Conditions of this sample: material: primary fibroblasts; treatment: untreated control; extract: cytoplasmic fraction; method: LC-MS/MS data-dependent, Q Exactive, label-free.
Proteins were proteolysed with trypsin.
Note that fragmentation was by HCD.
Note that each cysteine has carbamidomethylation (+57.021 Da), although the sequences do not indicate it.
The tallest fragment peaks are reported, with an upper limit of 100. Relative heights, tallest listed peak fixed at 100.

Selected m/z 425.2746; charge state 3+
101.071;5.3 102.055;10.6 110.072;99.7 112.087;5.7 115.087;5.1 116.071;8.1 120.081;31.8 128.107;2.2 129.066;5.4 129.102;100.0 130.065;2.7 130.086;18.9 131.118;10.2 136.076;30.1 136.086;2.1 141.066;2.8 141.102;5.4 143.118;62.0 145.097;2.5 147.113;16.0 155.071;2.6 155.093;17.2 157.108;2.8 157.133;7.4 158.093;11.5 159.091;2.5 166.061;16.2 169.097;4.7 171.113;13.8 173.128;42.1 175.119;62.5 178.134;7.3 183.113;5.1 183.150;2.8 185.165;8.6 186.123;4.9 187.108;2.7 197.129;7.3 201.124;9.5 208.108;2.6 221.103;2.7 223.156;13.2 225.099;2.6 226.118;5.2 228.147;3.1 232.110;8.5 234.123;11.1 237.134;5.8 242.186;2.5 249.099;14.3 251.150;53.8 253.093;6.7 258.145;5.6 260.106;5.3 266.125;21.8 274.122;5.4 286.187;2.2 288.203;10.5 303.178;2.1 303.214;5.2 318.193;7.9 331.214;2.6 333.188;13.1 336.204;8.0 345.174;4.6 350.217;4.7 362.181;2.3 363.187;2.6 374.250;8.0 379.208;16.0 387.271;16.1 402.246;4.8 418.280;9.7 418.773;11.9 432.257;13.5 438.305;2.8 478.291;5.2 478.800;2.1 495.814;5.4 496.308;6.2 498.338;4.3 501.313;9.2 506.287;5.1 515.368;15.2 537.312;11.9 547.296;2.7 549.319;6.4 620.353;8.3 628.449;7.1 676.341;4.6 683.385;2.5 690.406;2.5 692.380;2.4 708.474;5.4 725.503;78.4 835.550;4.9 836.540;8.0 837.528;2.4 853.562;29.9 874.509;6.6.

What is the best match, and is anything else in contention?
AVLHQPLKVIR [99%]

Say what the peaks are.
101.071: immonium Q
110.072: immonium H
112.087: immonium R-NH3
143.118: a2
157.108: y1-H2O
158.093: y1-NH3
171.113: b2
175.119: y1
288.203: y2
350.217: VLH internal
379.208: LHQ internal
387.271: y3
418.773: y7-NH3++
438.305: PLKV internal
495.814: y8++
498.338: y4-NH3
515.368: y4
549.319: b5
628.449: y5
708.474: y6-NH3
725.503: y6
836.540: y7-NH3
853.562: y7

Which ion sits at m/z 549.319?
m/z 549.319 is assigned as b5, that is, the first 5 residues (AVLHQ), charge 1+.

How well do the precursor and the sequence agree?
Since the calculated m/z is 425.2750, the error works out to -0.8 ppm.